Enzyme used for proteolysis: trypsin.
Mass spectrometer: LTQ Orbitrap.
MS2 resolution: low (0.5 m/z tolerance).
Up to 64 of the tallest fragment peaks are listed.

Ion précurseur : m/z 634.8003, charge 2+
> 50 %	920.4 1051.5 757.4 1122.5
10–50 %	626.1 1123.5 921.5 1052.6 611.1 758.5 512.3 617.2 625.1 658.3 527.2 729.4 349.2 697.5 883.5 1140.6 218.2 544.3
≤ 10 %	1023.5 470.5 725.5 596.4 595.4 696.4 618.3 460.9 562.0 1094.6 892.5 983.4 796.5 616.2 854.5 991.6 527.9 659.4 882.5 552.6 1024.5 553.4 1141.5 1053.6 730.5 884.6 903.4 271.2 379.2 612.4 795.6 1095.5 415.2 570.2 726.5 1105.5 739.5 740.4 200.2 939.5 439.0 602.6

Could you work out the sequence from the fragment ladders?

Taking the precursor at m/z 634.8003 with its charge of 2+, we get a neutral mass of 1267.586 Da.

y series, C-terminal residue first, counted from water plus a proton (19.018):
y2 218.2: +199.2 = a gap that may be A + K/Q (this step gives no order)
y3 349.2: +131.0 = M
y4 512.3: +163.1 = Y
y6 725.5: +213.2 = a gap that may be G + R, or N + V (this step gives no order)
y7 854.5: +129.0 = E
y8 983.4: +128.9 = E
From the final y ion to the whole peptide (MH+): 285.2 = a gap that may be E + R, or V + W (this step gives no order)

Starting from a proton (1.007), the b series reads from the N-terminus:
b? 415.2: +414.2 = an unread stretch
b? 544.3: +129.1 = E
b? 658.3: +114.0 = N
b? 757.4: +99.1 = V
b? 920.4: +163.0 = Y
b? 1051.5: +131.1 = M
b? 1122.5: +71.0 = A
Step from the final b ion to the whole peptide (MH+ - H2O): 128.1 = K/Q

From these steps alone: [285.2 Da]EENVYMA(K/Q).

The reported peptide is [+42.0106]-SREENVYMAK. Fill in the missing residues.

Gap 285.2 -> [+42.0106]-SR (285.144)
Calculated mass 1267.587 Da; observed 1267.586 Da.

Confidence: confident
Fragment annotation:
920.4  b7
1051.5  b8
757.4  b6
1122.5  b9
626.1  parent-H2O²⁺
1123.5  b9 iso1
921.5  b7 iso1
1052.6  b8 iso1
758.5  b6 iso1
512.3  y4
658.3  b5
527.2  b4-NH3
729.4  a6
349.2  y3
218.2  y2
544.3  b4
1023.5  a8
725.5  y6
1094.6  a9
892.5  a7
983.4  y8
854.5  y7
659.4  b5 iso1
903.4  b7-NH3
415.2  b3
726.5  y6 iso1
1105.5  b9-NH3
739.5  b6-H2O
200.2  y2-H2O